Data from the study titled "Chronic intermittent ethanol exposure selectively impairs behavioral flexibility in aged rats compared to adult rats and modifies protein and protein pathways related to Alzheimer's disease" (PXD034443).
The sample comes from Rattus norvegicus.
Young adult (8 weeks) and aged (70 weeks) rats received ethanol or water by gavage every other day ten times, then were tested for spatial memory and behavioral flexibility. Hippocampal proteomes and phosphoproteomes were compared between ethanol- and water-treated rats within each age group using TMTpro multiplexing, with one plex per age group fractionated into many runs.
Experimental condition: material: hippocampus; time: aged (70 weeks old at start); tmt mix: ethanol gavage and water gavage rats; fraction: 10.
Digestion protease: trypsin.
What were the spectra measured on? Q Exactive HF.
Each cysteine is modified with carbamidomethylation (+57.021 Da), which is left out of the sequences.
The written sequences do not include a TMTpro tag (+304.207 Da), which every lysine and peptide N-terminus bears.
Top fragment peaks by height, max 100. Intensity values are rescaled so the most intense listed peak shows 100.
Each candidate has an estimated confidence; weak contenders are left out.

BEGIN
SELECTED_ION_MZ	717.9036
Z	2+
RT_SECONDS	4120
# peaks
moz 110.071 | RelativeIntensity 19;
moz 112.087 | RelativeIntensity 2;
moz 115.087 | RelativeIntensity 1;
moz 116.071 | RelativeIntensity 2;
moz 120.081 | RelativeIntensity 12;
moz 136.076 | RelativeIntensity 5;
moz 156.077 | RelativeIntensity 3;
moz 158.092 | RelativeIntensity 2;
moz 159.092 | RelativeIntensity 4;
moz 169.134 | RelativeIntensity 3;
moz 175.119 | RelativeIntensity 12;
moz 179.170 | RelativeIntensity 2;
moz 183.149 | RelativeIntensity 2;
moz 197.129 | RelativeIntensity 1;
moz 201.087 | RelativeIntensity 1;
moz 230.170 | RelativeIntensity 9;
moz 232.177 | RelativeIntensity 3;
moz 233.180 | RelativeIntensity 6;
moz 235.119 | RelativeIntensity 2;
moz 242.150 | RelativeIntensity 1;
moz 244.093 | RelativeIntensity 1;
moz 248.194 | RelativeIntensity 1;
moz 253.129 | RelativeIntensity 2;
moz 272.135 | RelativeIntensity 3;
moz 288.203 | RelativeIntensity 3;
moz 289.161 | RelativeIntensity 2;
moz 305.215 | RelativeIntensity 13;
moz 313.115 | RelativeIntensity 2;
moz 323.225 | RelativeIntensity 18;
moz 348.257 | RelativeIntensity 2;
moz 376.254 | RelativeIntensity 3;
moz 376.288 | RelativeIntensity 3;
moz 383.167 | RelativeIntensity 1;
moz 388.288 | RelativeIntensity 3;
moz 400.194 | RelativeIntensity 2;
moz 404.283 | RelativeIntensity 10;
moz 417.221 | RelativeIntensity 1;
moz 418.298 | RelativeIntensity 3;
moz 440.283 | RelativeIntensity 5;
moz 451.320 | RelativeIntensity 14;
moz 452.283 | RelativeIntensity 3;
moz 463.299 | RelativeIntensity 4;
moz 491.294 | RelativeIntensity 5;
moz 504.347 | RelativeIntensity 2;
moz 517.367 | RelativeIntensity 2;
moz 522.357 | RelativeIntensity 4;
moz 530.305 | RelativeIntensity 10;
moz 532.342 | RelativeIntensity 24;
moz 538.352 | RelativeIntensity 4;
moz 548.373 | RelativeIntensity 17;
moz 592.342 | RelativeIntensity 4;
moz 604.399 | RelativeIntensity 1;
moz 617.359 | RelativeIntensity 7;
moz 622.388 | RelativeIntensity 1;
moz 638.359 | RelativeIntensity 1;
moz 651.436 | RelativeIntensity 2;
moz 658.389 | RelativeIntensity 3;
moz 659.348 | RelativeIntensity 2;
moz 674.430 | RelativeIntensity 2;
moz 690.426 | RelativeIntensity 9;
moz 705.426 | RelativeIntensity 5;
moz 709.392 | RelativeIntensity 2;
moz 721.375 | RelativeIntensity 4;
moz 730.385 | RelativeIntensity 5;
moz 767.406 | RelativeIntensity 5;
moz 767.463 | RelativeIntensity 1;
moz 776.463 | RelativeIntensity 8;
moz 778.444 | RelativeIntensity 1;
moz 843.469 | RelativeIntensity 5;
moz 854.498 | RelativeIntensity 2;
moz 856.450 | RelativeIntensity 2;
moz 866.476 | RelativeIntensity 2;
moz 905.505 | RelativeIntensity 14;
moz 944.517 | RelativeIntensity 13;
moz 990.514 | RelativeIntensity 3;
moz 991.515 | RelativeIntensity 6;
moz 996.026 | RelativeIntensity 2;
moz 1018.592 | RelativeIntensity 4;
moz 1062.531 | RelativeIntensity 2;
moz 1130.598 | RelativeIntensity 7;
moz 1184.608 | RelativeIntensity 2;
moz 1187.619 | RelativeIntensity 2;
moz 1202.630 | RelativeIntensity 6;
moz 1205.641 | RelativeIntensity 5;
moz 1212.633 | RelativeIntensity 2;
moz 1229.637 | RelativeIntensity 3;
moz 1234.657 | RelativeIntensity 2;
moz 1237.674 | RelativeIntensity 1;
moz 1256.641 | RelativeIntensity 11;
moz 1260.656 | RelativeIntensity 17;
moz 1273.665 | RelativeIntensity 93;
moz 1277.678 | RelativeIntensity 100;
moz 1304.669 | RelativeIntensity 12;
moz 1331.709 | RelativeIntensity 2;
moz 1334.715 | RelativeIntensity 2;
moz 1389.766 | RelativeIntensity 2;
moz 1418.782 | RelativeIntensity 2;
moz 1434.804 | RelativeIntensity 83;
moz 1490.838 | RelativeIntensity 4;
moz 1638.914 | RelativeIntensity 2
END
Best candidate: WTLAELQNR (prob. 90%)
Theoretical neutral mass: 1433.7952 Da
Precursor mass error: -1.7 ppm
Share of listed intensity explained: 28%
Source protein: Phospholipid-transporting ATPase ABCA3 (Abca3, A0A0G2K1Q8)
Species: Rattus norvegicus
Order taken from the database: none
Identified fragments: 175.12 = y1+, 289.16 = y2+, 417.22 = y3+, 530.31 = y4+, 659.35 = y5+, 730.39 = y6+, 843.47 = y7+, 944.52 = y8+, 491.29 = b1+, 592.34 = b2+, 705.43 = b3+, 776.46 = b4+, 905.51 = b5+, 1018.59 = b6+, 158.09 = y1-NH3+, 272.14 = y2-NH3+, 400.19 = y3-NH3+, 463.30 = a1+, 709.39 = p-NH3++, 1434.80 = p+, 112.09 = immonium R-NH3, 159.09 = immonium W, 305.22 = whole tag